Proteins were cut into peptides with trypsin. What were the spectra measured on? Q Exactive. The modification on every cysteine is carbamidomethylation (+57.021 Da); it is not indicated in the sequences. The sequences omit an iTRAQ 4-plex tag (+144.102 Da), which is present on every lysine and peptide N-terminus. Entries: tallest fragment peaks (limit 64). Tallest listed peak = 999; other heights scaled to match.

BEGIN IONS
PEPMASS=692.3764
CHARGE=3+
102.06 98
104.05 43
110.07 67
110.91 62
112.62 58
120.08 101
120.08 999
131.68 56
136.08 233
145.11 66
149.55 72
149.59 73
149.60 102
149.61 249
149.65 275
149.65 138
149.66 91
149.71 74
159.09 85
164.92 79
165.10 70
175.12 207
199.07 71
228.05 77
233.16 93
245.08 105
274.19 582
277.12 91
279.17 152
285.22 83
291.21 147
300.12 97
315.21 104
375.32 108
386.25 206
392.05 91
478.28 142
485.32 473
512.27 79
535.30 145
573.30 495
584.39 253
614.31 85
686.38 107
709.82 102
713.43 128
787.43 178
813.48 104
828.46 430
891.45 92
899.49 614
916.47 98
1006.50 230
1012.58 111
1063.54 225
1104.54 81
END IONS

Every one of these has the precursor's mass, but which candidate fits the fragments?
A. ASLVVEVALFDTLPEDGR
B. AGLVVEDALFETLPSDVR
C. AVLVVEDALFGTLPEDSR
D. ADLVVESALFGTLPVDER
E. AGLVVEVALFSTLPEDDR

B = AGLVVEDALFETLPSDVR. In terms of matched b and y ions, the counts are 1 for A, 14 for B, 2 for C, 1 for D and 5 for E.

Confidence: secure, 99%
Peak assignments: 120.08 -> imm(F) | 899.49 -> b8 | 274.19 -> y2 | 573.30 -> y5 | 485.32 -> b4 | 828.46 -> b7 | 584.39 -> b5 | 1063.54 -> y9 | 175.12 -> y1 | 386.25 -> b3 | 787.43 -> y7 | 713.43 -> b6 | 1012.58 -> b9 | 686.38 -> y6 | 245.08 -> internal ED | 916.47 -> y8 | 102.06 -> imm(E) | 300.12 -> internal PSD | 277.12 -> internal FE | 145.11 -> cleaved tag